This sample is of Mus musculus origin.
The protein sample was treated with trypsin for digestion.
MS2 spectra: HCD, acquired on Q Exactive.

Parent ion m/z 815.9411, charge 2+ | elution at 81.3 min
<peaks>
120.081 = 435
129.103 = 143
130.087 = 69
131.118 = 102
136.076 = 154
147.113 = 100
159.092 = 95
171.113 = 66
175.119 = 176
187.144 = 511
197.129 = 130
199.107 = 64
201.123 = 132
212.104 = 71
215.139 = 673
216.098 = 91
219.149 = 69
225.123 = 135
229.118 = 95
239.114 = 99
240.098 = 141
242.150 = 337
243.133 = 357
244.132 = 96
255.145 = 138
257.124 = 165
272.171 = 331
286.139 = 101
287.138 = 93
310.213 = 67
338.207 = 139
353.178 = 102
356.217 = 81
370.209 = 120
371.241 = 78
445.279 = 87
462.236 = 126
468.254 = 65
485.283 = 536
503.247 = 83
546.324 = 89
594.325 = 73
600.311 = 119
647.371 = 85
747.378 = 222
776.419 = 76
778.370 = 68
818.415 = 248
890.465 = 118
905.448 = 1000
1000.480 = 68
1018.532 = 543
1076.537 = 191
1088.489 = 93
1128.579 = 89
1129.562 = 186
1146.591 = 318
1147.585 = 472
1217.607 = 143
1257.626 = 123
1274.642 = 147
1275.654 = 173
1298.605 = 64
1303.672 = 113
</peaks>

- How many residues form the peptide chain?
  15 residues.

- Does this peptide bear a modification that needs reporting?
  No, none.

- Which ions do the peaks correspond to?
  y1-H2O+ = 129.103, y1-NH3+ = 130.087, y1+ = 147.113, imm. W = 159.092, a2+ = 187.144, b2-H2O+ = 197.129, b2+ = 215.139, internal TGQ = 287.138, b3-H2O+ = 310.213, y4+ = 445.279, y5+ = 546.324, y6+ = 647.371, y7+ = 776.419, y8+ = 890.465, y9+ = 1076.537, y10-H2O+ = 1129.562, y10+ = 1147.585, y12+ = 1303.672

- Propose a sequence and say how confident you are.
  TILGVAWNETTGQIK, probability 99%
Probable second peptide in the scan: ELLQQISAFDNVPR/2 at m/z 815.43, with y1+ = 175.119, b2+ = 243.133, y2+ = 272.171, b3+ = 356.217, y3+ = 371.241, y4+ = 485.283, y5+ = 600.311, y6+ = 747.378, y7+ = 818.415, y8+ = 905.448, y9+ = 1018.532, y10+ = 1146.591